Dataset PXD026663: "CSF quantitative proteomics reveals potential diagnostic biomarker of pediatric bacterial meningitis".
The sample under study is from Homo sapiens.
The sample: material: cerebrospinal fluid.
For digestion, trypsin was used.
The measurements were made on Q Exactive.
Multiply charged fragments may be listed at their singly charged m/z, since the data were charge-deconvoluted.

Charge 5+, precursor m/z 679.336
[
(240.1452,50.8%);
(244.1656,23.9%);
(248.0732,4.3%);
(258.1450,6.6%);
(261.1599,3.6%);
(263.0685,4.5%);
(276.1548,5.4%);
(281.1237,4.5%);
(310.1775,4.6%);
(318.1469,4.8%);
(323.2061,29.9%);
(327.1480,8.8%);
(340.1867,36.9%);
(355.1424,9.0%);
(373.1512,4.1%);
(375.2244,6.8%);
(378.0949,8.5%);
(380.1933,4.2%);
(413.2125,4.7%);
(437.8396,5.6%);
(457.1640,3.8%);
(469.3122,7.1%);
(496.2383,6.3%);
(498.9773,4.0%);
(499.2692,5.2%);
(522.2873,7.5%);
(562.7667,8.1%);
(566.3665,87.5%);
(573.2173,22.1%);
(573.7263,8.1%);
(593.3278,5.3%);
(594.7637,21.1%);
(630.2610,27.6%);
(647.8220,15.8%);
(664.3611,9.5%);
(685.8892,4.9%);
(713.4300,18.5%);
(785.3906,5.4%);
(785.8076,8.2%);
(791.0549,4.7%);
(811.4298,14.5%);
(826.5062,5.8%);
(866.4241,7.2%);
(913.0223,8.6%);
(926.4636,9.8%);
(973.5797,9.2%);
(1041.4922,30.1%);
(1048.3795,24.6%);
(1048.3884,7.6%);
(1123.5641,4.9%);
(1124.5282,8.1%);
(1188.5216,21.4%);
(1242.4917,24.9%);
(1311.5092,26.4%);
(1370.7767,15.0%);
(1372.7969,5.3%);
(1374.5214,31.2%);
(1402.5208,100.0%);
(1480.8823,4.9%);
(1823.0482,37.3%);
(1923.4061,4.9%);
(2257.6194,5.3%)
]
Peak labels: y2 (244.17); y4 (469.31); y5 (566.37); y6 (713.43); y7 (826.51); y8 (973.58); y13 (1370.78); y13++ (685.89); y17 (1823.05); b2 (248.07); b8 (1048.38); b9++ (573.22); b10 (1242.49); b11 (1402.52); b13++ (785.81); a11 (1374.52); FL internal (261.16); PPK internal (323.21); PEL internal (340.19); C[Carbamidomethyl]PP internal (355.14)
Assignment: SC[Carbamidomethyl]DK[Carboxymethyl]THTC[Carbamidomethyl]PPC[Carbamidomethyl]PAPELLGGPSVFLFPPKPK
Probability correct: 35%
Measured neutral mass: 3391.644 Da